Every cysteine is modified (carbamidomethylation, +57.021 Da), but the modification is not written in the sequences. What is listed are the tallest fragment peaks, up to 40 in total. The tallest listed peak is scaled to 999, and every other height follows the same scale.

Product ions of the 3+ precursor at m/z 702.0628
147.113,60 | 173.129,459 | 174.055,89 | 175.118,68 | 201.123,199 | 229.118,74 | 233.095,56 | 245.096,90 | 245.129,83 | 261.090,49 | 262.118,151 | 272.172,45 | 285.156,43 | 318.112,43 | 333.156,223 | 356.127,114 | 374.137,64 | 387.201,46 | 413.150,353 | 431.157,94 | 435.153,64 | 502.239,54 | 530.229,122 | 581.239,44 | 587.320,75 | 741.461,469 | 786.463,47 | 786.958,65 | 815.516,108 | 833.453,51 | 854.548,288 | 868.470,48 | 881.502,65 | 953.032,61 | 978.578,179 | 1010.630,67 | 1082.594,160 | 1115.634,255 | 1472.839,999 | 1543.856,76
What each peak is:
173.129	a2
175.118	y1
201.123	b2
245.129	int PF
262.118	int FN
272.172	y2
285.156	int NAV
333.156	int FNA
786.463	y13^2
786.958	y13^2+i
815.516	y7
978.578	y8
1115.634	y9
1472.839	y12
Proposed sequence: TVFNAVPFLHYIFLAVPR (prob. 0.90)
Mods: none
Molecular formula: C105H154N24O22
Calculated mass: 2103.1670 Da
Mass error: -0.2 ppm
Matched intensity: 51%
Bonds covered: 8 of 17
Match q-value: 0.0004
Order taken from the database: T1-V2, F3-A5, P7-L9, I12-V16

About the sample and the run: The sample material stems from Nematostella vectensis. Proteolysis: trypsin. The spectra were recorded on Q Exactive. Fragments with a clear isotope pattern were recalculated as singly charged ions.